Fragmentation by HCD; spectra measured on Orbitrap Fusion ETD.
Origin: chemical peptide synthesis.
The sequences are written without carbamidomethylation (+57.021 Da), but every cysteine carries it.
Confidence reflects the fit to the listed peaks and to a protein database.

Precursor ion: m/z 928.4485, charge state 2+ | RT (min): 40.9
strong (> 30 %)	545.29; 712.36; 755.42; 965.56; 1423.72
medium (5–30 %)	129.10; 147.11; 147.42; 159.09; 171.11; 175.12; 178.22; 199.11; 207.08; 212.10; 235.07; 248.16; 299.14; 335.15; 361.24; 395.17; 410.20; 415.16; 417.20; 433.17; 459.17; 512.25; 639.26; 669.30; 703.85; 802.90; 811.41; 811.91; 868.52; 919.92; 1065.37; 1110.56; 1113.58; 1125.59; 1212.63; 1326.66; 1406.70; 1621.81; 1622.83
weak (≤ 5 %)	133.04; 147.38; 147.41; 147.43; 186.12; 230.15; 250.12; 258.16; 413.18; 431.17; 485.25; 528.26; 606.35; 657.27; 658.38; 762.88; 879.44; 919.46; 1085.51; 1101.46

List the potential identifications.
  M[Oxidation]SPTPNSCPLPLPLCR	99%

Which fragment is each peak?
175.12 y1 +R | 335.15 y2 +C | 545.29 y4 +PL | 658.38 y5 +L | 755.42 y6 +P | 965.56 y8 +PL | 1125.59 y9 +C | 1212.63 y10 +S | 1326.66 y11 +N | 1423.72 y12 +P | 712.36 y12(2+) | 762.88 y13(2+) +T | 1621.81 y14 +P | 811.41 y14(2+) | 235.07 b2 +M[Oxidation]S | 433.17 b4 +PT | 1101.46 b10 | 528.26 y4-17 | 1406.70 y12-17 | 703.85 y12-17(2+) | 802.90 y14-17(2+) | 415.16 b4-18 | 207.08 a2 | 919.92 p-17(2+) | 171.11 int. PT-28 | 199.11 int. PT | 212.10 int. PN | 299.14 int. PNS | 410.20 int. PTPN | 459.17 int. PNSC | 657.27 int. PTPNSC | 669.30 int. PNSCPL | 133.04 C(cam) immonium | 811.91 y14(2+) M+1 | 1622.83 y14 M+1

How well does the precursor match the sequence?
Computed m/z 928.4468, giving +1.8 ppm error.

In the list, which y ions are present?
y1, y2, y4, y5, y6, y8, y9, y10, y11, y12, y13 and y14.

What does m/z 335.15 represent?
m/z 335.15 is labelled y2, which refers to the last 2 residues (CR), charge 1+.

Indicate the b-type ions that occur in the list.
b2, b4 and b10.